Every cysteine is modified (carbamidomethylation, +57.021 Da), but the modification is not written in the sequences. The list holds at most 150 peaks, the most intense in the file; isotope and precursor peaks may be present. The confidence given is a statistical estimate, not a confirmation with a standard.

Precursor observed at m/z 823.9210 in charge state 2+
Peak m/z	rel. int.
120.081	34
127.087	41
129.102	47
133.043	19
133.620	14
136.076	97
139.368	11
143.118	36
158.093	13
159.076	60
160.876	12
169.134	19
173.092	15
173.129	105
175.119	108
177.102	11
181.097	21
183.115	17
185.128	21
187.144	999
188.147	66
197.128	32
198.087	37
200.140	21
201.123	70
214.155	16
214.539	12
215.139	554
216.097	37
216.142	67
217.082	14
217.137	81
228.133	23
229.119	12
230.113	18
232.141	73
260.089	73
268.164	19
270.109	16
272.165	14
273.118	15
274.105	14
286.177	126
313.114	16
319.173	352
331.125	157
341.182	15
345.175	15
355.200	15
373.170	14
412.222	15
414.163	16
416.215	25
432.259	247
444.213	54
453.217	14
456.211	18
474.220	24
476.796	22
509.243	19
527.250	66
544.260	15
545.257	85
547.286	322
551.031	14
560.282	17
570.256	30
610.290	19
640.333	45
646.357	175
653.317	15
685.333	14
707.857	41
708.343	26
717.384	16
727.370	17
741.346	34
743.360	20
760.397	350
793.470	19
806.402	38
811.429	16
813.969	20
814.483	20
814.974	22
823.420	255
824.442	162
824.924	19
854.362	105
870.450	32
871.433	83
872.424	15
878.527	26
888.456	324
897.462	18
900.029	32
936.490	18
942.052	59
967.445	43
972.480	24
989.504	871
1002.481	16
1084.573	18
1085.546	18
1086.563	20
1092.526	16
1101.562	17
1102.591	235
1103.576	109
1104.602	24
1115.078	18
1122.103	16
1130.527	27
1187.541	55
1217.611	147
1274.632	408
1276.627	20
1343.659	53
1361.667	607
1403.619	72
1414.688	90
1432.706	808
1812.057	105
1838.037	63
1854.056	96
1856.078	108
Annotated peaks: 187.144 (a2), 989.504 (y9), 1432.706 (y14), 1361.667 (y13), 215.139 (b2), 1274.632 (y12), 319.173 (y3), 760.397 (y7), 888.456 (y8), 547.286 (y5), 432.259 (y4), 1102.591 (y10), 646.357 (y6), 331.125 (int(ASGD)), 1217.611 (y11), 286.177 (b3), 175.119 (y1), 173.129 (int(IS-28)), 1414.688 (y14-18), 545.257 (b6), 871.433 (y8-17), 260.089 (int(SGD)), 232.141 (y2), 201.123 (int(IS)), 216.142 (b2 13C), 527.250 (b6-18), 188.147 (a2 13C), 159.076 (int(AS)), 1343.659 (y13-18), 640.333 (b7-18), 707.857 (y14-18^2+), 216.097 (int(ASG)), 198.087 (int(ASG-18)), 197.128 (b2-18), 870.450 (y8-18), 708.343 (y14-17^2+), 972.480 (y9-17), 185.128 (int(IA)), 268.164 (b3-18), 230.113 (int(TQ)), 1084.573 (y10-18), 183.115 (int(IS-18)), 355.200 (b4-18), 412.222 (b5-18), 373.170 (int(SGDL)), 158.093 (y1-17), 229.119 (int(DL))
Match: TIASGDLTQNVDISGR
Confidence: 0.99
Chemical formula: C67H115N21O27; Calculated monoisotopic mass: 1645.8271 Da; Matched intensity: 75%; Neutral mass: 1645.827 Da

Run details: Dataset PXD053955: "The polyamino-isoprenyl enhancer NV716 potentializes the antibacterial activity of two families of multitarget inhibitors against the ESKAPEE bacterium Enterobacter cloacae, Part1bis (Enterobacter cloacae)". The sample derives from Enterobacter cloacae. Sample conditions: strain: ATCC 23355; material: cell lysate; extract: streptavidin enrichment of click-labelled proteins. Digest: trypsin. Measured on Q Exactive Plus. Processing: isotope clusters collapsed and converted to charge 1; other peaks left as measured.